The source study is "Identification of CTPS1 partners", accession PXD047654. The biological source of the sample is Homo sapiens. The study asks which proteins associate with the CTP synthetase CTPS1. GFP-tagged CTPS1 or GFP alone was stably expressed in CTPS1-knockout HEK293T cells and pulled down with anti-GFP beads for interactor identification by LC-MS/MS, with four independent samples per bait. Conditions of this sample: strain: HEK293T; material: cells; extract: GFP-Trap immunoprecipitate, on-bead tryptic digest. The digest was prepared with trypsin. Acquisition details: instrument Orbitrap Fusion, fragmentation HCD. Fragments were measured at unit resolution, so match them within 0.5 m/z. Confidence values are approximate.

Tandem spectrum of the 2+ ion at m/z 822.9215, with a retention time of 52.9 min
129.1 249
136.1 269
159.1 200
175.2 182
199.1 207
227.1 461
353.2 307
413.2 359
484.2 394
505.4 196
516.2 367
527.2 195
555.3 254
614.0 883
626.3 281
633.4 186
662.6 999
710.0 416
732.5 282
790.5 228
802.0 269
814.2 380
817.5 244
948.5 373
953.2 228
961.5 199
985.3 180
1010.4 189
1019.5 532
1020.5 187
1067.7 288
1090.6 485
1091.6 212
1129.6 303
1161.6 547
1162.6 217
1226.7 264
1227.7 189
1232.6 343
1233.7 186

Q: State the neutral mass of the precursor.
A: 1643.828 Da, found by subtracting 1.00728 from the m/z and multiplying the difference by 2.

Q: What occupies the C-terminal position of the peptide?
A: Lysine (K)

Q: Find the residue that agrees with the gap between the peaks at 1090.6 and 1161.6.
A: Taking the difference yields 71.0, in agreement with alanine (A), residue mass 71.0.

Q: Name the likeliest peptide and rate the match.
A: PEWAAAASEVKEQTK (probable)

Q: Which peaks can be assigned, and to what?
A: 1161.6 is y11, 1019.5 is y9, 1090.6 is y10, 227.1 is b2, 710.0 is y13^2, 484.2 is b4, 814.2 is precursor-H2O^2, 948.5 is y8, 413.2 is b3, 1232.6 is y12, 732.5 is y6, 626.3 is b6, 555.3 is b5, 129.1 is y1-H2O, 1162.6 is y11+i, 1091.6 is y10+i, 199.1 is a2, 159.1 is W immonium, 505.4 is y4, 527.2 is a5, 1020.5 is y9+i, 1233.7 is y12+i, 633.4 is y5

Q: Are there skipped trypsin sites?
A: 1 missed: after K11.